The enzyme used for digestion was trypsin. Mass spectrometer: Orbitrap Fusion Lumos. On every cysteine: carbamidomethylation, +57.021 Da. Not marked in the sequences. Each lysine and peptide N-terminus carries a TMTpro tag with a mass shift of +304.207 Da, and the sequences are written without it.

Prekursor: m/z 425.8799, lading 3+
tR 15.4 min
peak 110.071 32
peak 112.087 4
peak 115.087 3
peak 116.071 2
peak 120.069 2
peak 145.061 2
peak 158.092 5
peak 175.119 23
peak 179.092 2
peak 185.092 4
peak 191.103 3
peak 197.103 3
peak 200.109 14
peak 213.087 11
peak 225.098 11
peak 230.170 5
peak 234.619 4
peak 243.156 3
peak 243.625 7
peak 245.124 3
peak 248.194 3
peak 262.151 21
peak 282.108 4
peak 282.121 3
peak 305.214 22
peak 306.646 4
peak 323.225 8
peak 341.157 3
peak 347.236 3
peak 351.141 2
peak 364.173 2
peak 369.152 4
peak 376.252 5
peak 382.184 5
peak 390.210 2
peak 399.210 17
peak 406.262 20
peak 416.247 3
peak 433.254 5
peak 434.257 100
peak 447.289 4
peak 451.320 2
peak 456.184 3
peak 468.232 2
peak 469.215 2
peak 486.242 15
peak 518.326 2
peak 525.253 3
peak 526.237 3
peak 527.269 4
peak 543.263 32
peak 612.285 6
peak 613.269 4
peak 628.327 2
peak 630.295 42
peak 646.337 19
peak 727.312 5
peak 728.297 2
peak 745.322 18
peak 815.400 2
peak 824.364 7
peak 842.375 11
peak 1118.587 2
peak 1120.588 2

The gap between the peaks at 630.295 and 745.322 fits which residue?
The match is aspartate (D): gap 115.027, residue mass 115.027.

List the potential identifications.
EPDSGSHSR
Certainty: 0.99

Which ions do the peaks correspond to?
{"immonium H": 110.071, "immonium R-NH3": 112.087, "SG internal": 145.061, "y1-NH3": 158.092, "y1": 175.119, "PD-CO internal": 185.092, "y3-H2O^2": 191.103, "SH-CO internal": 197.103, "y3^2": 200.109, "PD internal": 213.087, "SH internal": 225.098, "y4-H2O^2": 234.619, "y4^2": 243.625, "y2-NH3": 245.124, "y2": 262.151, "GSH internal": 282.121, "intact tag": 305.214, "y6-H2O^2": 306.646, "SGSH internal": 369.152, "y3-NH3": 382.184, "y3": 399.210, "a1": 406.262, "b1": 434.257, "y4-H2O": 468.232, "y4-NH3": 469.215, "y4": 486.242, "y5-H2O": 525.253, "y5-NH3": 526.237, "y5": 543.263, "y6-H2O": 612.285, "y6-NH3": 613.269, "b3-H2O": 628.327, "y6": 630.295, "b3": 646.337, "y7-H2O": 727.312, "y7-NH3": 728.297, "y7": 745.322, "y8-H2O": 824.364, "y8": 842.375}

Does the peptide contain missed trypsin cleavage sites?
Count: 0.

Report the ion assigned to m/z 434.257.
Assignment for m/z 434.257: b1, i.e. the first residue (E), charge 1+.

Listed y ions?
y1, y2, y3, y4, y5, y6, y7 and y8.